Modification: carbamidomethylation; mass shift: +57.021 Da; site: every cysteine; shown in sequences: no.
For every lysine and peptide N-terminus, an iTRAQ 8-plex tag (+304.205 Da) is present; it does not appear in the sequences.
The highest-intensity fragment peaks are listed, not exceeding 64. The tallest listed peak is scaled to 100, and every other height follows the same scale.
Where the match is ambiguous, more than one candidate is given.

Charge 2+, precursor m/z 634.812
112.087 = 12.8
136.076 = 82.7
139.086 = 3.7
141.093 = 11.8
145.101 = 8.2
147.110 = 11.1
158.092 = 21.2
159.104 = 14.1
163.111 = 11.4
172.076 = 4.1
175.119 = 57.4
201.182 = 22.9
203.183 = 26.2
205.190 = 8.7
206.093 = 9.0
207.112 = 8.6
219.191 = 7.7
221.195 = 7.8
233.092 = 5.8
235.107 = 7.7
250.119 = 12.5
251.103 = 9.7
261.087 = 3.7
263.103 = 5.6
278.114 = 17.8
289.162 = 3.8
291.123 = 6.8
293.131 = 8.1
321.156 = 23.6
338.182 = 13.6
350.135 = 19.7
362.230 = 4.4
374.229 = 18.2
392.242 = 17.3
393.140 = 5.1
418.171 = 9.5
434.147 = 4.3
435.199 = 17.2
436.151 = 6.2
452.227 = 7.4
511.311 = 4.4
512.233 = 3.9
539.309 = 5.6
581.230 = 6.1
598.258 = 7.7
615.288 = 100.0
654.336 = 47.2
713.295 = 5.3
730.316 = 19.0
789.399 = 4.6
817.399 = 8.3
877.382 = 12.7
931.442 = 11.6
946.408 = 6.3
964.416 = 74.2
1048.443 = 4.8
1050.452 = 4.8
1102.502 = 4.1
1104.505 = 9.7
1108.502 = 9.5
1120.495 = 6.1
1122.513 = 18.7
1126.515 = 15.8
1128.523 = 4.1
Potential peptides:
1) SFDYNYR - high, 99%
Modified residues: only the fixed ones | Formula: C51[13C]7H81N14[15N]O17 | Calculated monoisotopic mass: 1267.6140 Da | Bond coverage: 6 of 6 | Neutral mass: 1267.609 Da
Ion assignments: {"imm(R-NH3)": 112.087, "imm(Y)": 136.076, "y_1-NH3": 158.092, "y_1": 175.119, "internal FD-CO": 235.107, "internal YN-CO": 250.119, "internal FD": 263.103, "internal YN": 278.114, "y_2-NH3": 321.156, "y_2": 338.182, "b_1": 392.242, "internal DYN": 393.140, "y_3-NH3": 435.199, "y_3": 452.227, "a_2": 511.311, "b_2": 539.309, "y_4-NH3": 598.258, "y_4": 615.288, "b_3": 654.336, "y_5-NH3": 713.295, "y_5": 730.316, "b_4": 817.399, "y_6": 877.382, "b_5": 931.442}

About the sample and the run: This one is from Capra hircus. The sample: strain: Anhui white goat; material: ovary; itraq mix: prepubertal and pubertal ovaries. Protein cleavage by trypsin. Recorded on Q Exactive HF.